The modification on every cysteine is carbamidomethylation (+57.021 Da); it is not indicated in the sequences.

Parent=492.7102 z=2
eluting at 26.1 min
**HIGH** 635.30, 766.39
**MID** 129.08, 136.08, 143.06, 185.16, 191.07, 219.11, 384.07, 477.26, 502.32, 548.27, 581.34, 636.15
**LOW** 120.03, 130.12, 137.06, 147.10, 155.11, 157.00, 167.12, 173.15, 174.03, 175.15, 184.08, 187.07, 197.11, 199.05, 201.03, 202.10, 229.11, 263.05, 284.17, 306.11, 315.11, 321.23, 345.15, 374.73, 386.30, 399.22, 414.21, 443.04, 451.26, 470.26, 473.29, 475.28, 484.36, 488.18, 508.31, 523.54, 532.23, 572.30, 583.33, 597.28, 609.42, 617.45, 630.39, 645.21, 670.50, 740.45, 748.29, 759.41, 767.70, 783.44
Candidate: SMMSAYER[+10.0083] (almost certain)
Chemical formula: C33[13C]6H63N7[15N]4O14S2
Precursor error: -2.2 ppm
Matched intensity: 49%
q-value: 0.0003
Ion assignments: 766.39 y6, 635.30 y5, 191.07 a2, 548.27 y4, 185.16 y1, 219.11 b2, 477.26 y3, 136.08 immonium Y, 636.15 y5 13C, 748.29 y6-H2O, 202.10 b2-NH3, 508.31 b5, 201.03 b2-H2O, 167.12 y1-H2O

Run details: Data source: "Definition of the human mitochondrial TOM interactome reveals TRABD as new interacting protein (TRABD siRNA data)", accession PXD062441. Source organism: Homo sapiens. Recorded for this sample: strain: HEK293 Flp-In T-REx; material: whole cell lysate; medium: SILAC DMEM high glucose with 10% dialyzed FBS; time: 72 h after siRNA transfection; silac mix: TRABD siRNA versus non-targeting siRNA. Peptides were produced with trypsin as the protease. The measurements used Orbitrap Ascend as the mass spectrometer and HCD for fragmentation. The fragment scans are low resolution (about ±0.5 m/z).